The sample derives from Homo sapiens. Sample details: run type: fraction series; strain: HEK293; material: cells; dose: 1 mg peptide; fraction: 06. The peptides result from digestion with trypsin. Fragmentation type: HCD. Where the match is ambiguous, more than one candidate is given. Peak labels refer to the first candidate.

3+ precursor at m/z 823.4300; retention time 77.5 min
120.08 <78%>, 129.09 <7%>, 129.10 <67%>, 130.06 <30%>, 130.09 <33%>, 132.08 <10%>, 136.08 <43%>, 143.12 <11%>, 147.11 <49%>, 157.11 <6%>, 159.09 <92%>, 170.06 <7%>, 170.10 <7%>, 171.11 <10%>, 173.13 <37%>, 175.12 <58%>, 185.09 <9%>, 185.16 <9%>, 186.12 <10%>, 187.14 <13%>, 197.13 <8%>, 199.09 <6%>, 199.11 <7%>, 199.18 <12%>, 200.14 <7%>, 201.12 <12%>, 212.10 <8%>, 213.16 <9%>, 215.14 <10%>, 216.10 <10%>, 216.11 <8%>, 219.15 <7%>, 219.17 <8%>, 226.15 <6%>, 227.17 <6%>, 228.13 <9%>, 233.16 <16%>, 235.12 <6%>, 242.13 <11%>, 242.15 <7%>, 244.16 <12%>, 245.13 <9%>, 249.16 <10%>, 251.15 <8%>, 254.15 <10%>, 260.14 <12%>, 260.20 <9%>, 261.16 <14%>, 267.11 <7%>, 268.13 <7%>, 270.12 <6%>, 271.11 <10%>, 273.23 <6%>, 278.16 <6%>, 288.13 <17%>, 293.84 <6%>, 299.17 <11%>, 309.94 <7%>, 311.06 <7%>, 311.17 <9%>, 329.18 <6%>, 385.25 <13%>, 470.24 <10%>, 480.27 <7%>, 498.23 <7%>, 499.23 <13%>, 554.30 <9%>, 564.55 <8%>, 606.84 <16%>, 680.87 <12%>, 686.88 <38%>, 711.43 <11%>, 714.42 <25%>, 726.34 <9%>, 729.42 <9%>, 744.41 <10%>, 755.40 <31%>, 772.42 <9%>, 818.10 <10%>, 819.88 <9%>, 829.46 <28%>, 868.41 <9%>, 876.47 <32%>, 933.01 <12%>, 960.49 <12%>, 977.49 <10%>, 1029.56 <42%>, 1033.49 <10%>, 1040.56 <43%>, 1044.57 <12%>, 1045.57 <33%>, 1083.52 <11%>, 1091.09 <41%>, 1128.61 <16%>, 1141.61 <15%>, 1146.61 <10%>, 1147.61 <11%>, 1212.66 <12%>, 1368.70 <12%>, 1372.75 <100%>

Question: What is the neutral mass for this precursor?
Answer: 2467.268 Da, the result of (m/z minus 1.00728) times 3.

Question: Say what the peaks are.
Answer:
175.12 y1 +R
385.25 y3 +PI
714.42 y6 +SNK
829.46 y7 +D
1029.56 y9 +TV
1372.75 y12 +PFV
686.88 y12++
755.40 y13++ +H
876.47 y15++ +LQ[Deamidated]
933.01 y16++ +L
1040.56 y18++ +SQ
1091.09 y19++ +T
1141.61 y20++ +T
288.13 b2 +WT
157.11 y1-H2O
270.12 b2-H2O
260.14 a2
173.13 VT-CO internal
199.18 LL-CO internal
201.12 VT internal
216.10 SQ internal
226.15 KP internal
227.17 LL internal
235.12 HP internal
242.15 QL internal
245.13 PF internal
267.11 Q[Deamidated]H internal
311.17 SQL-H2O internal
329.18 SQL internal
120.08 imm. F
159.09 imm. W

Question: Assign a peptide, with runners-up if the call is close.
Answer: WTTSQLLQ[Deamidated]HPFVTVDSNKPIR
Confidence: almost certain, 99%

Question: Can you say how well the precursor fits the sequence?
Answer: Referenced to the computed m/z of 823.4359, the error is -7.2 ppm.

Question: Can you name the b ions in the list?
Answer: b2.

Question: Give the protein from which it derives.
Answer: STE20-like serine/threonine-protein kinase (SLK, Q9H2G2), residues 281 to 301.